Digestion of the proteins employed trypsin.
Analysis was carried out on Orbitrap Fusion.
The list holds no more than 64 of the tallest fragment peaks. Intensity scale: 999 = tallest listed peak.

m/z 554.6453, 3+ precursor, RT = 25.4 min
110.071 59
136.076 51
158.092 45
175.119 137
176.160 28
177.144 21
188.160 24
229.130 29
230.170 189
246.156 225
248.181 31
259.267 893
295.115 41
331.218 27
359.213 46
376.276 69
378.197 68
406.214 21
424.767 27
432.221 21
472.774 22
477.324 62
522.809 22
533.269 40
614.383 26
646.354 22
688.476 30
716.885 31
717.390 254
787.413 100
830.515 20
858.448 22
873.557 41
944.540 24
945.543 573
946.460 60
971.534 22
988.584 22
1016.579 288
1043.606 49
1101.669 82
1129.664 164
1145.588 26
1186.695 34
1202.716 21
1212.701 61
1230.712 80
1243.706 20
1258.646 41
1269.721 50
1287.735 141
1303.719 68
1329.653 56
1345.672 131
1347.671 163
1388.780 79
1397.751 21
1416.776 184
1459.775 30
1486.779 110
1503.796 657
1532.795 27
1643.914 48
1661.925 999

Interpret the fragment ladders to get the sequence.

The neutral mass calculated from the precursor m/z 554.6453 and charge 3+ is 1660.914 Da.

y series (read from the C-terminus; start 19.018, water plus a proton):
y1 175.119: +156.101 = R
y2 246.156: +71.037 = A
y? 432.221: +186.065 = a mass that would fit W, or A + D, or E + G
y? 533.269: +101.048 = T
y? 646.354: +113.085 = L/I
y? 717.390: +71.036 = A
y? 946.460: +229.070 = a mass that would fit D + N
y? 1303.719: +357.259 = K(+229.16)
Last y -> MH+ (whole peptide): 358.20 = E with the terminal +229.16

b fragments, read from the N-terminus, starting with one proton (1.007):
b1 359.213: +358.206 = E with the terminal +229.16
b? 830.515: +471.302 = a mass that would fit K(+229.16) + N
b? 945.543: +115.028 = D
b? 1016.579: +71.036 = A
b? 1129.664: +113.085 = L/I
b? 1230.712: +101.048 = T
b? 1287.735: +57.023 = G
b? 1416.776: +129.041 = E
How far from the last b ion to MH+ minus water? 227.13 = a mass that would fit A + R, or L/I + N, or Q + V

From b 830.515, y 946.460 and the neutral mass: 114.05 = maybe N, or G + G

What the steps support is [TMT6plex]-EK[TMT6plex][114.05 Da]DALTGEAR; they leave the rest open. Any L could be I.

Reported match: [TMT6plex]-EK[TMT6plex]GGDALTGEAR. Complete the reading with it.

114.05 Da is GG, whose residues add up to 114.043.
Total: 1660.915 Da calculated, 1660.914 Da from the precursor.

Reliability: 99%
Interpreted peaks: 1661.925 -> precursor, 945.543 -> b5, 1016.579 -> b6, 717.390 -> y7, 246.156 -> y2, 230.170 -> tag ion, 1416.776 -> b10, 1129.664 -> b7, 1287.735 -> b9, 175.119 -> y1, 1101.669 -> a7, 1230.712 -> b8, 1388.780 -> a10, 1303.719 -> y11, 1212.701 -> b8-H2O, 946.460 -> y10, 1269.721 -> b9-H2O, 359.213 -> b1, 158.092 -> y1-NH3, 533.269 -> y5, 688.476 -> a2, 229.130 -> y2-NH3, 331.218 -> a1, 988.584 -> a6, 646.354 -> y6, 1202.716 -> a8, 432.221 -> y4, 830.515 -> b4